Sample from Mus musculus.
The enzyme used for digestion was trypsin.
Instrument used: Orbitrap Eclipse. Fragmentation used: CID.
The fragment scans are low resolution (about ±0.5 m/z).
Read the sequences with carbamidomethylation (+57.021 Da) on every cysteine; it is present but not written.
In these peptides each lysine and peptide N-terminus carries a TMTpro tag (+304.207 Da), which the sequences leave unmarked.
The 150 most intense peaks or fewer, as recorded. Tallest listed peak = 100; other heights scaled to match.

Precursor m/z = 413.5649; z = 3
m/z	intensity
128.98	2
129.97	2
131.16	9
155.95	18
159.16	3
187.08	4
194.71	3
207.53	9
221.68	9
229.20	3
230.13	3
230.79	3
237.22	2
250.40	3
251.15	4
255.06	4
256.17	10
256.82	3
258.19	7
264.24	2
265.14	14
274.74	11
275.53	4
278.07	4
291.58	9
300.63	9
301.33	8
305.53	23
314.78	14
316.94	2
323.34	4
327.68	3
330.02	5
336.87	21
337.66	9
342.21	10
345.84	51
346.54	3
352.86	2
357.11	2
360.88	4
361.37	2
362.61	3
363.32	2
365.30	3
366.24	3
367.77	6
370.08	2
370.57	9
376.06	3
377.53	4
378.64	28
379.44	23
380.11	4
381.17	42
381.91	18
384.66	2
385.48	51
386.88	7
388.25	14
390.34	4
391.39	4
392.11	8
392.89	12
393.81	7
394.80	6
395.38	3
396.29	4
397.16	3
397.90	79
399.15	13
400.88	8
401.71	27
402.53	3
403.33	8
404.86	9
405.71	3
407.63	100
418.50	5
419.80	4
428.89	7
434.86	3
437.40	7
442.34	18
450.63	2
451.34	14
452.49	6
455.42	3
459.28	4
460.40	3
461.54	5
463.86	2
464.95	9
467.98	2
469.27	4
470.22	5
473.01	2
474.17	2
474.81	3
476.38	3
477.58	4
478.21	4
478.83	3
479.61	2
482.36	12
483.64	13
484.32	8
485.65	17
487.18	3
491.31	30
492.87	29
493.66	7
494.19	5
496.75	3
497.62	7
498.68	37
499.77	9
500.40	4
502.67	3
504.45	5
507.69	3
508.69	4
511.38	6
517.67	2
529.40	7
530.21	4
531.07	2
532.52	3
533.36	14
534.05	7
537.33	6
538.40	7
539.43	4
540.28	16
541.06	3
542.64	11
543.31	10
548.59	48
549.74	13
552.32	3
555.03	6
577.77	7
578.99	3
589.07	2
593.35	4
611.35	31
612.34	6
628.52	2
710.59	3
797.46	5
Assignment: HSVEVQVH
ID confidence: strong, 95%
Mods: only the fixed ones; Chemical formula: C48[13C]7H88N14[15N]2O16; Calculated monoisotopic mass: 1237.6740 Da; Error: -0.9 ppm; Share of listed intensity explained: 20%; Species: Mus musculus; Measured neutral mass: 1237.673 Da; Residues the ladder does not order: V5-Q6
Peak identities:
155.95,y1 +H
482.36,y4 +VQV
611.35,y5 +E
797.46,y7 +SV
442.34,b1 +H
221.68,b1²⁺
529.40,b2 +S
265.14,b2²⁺
314.78,b3²⁺ +V
492.87,b6²⁺ +EVQ
542.64,b7²⁺ +V
407.63,prec-H2O³⁺
612.34,y5 M+1